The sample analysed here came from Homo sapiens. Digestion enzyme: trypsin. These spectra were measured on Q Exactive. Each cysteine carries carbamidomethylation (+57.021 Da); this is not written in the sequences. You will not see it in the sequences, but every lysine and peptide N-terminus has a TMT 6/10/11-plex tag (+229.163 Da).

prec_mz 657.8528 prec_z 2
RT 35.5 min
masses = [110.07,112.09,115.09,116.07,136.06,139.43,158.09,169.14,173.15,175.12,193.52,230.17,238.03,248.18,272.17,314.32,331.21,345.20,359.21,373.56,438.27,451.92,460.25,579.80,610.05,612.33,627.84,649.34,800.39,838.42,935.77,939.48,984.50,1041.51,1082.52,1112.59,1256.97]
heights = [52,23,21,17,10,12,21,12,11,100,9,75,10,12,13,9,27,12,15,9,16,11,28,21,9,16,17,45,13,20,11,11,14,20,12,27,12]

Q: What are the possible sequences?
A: ERGGPEEGVR [0.99]

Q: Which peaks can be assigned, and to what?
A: {"112.09": "R-NH3 immonium", "158.09": "y_1-NH3", "175.12": "y_1", "230.17": "cleaved tag", "331.21": "y_3", "359.21": "b_1", "460.25": "y_4", "612.33": "b_4-NH3", "649.34": "p-NH3++", "800.39": "y_8", "838.42": "b_6-NH3", "939.48": "y_9-NH3", "984.50": "b_7", "1041.51": "b_8"}

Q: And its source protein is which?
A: Nuclear receptor coactivator 5 (NCOA5, Q9HCD5), residues 326 to 335.

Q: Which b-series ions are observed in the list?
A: b1, b7 and b8.

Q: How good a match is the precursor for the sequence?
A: m/z calculated: 657.8518. Resulting error: +1.5 ppm.